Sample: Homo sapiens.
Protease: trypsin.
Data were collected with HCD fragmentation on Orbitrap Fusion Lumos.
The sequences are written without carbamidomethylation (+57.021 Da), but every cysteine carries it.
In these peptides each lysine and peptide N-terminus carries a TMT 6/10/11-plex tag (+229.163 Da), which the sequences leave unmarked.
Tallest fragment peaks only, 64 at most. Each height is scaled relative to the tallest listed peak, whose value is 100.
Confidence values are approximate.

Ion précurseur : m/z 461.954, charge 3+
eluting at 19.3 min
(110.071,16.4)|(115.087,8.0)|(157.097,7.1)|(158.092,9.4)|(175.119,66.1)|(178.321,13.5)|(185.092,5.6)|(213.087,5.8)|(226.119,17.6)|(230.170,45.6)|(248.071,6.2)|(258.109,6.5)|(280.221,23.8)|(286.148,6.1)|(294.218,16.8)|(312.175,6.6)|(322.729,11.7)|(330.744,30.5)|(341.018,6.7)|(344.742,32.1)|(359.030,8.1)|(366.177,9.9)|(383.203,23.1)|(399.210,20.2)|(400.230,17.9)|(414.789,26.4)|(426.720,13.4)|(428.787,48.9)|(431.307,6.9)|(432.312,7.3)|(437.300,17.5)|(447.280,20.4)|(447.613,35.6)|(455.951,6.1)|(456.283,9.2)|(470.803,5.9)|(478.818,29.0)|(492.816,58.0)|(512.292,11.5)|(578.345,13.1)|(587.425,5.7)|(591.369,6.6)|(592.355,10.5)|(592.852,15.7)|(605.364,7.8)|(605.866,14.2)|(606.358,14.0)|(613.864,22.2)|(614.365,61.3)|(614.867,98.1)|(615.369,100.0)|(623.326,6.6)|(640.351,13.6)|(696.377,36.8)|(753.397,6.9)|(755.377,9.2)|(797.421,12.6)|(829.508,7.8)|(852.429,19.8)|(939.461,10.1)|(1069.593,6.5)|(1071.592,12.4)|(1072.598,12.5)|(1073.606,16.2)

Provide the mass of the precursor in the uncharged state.
That works out to 1382.840 Da: (m/z − 1.00728) × 3.

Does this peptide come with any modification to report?
Nope.

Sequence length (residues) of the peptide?
Residues: 8.

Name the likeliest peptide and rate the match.
KTPAQPQR [almost certain, 99%]

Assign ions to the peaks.
y1-NH3 158.092
y1 175.119
tag ion 230.170
y2-NH3 286.148
b1²⁺ 294.218
b2²⁺ 344.742
y3-NH3 383.203
y7²⁺ 399.210
y3 400.230
b4²⁺ 428.787
prec-H2O³⁺ 455.951
prec-NH3³⁺ 456.283
b5²⁺ 492.816
b1 587.425
b7²⁺ 605.364
y6 696.377
y7 797.421

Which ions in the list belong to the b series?
b1, b2, b4, b5 and b7.